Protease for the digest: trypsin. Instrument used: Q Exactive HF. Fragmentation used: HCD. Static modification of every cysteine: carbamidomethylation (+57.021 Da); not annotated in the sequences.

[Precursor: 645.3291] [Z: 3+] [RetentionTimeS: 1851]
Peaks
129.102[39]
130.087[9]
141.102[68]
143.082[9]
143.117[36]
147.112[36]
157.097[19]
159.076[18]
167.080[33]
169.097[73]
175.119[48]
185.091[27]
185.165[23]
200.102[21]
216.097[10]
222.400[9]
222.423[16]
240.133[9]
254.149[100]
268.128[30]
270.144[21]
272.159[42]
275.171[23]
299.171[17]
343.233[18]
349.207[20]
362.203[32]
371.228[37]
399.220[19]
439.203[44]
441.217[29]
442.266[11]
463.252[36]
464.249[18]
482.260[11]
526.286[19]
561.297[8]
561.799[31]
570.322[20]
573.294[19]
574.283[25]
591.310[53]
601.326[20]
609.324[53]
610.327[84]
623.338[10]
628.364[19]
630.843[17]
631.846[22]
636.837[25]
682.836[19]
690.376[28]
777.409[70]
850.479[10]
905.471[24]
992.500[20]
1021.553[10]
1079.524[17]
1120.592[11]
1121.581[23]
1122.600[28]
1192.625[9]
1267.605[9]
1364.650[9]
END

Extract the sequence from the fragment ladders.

Precursor at m/z 645.3291 and 3+, hence neutral mass 1932.965 Da.

Stepping through the y ions from the C-terminus, beginning from water plus a proton (19.018):
y1 147.112: +128.094 = K
y ion 275.171: +128.059 = maybe Q, or A + G; order not shown
y ion 362.203: +87.032 = S
y ion 463.252: +101.049 = T
y ion 591.310: +128.058 = Q
y ion 690.376: +99.066 = V
y ion 777.409: +87.033 = S
y ion 905.471: +128.062 = Q
y ion 992.500: +87.029 = S
y ion 1079.524: +87.024 = S
y ion 1267.605: +188.081 = maybe G + M, or S + T; order not shown
y ion 1364.650: +97.045 = P
Subtract the last y ion from the whole peptide (MH+): 569.32 = a stretch of undetermined residues

b series, reading in from the N-terminus, initial value a proton (1.007):
b2 159.076: +158.069 = maybe A + S, or G + T; order not shown
b3 272.159: +113.083 = L/I
b4 371.228: +99.069 = V
b5 442.266: +71.038 = A
b6 570.322: +128.056 = Q

Sequence with mass gaps: <gap 158.069>LVAQP<gap 188.081>SSQSVQTS<gap 128.059>K. Read L as L or I.

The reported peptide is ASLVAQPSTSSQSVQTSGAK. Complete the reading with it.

Gap 158.069 -> AS (158.069)
Gap 188.081 -> ST (188.080)
Gap 128.059 -> GA (128.059)
The peptide's calculated mass is 1932.975 Da.

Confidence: secure, 99%
Peak annotations:
y1-H2O	129.102
y1-NH3	130.087
y1	147.112
b2	159.076
internal SGA	216.097
b3-H2O	254.149
b3	272.159
y3	275.171
internal VAQ	299.171
a4	343.233
y4	362.203
b4	371.228
b5	442.266
y5	463.252
b6	570.322
y6-H2O	573.294
y6-NH3	574.283
y6	591.310
y14 2+	682.836
y7	690.376
y8	777.409
y9	905.471
y10	992.500
y11	1079.524
y13	1267.605
y14	1364.650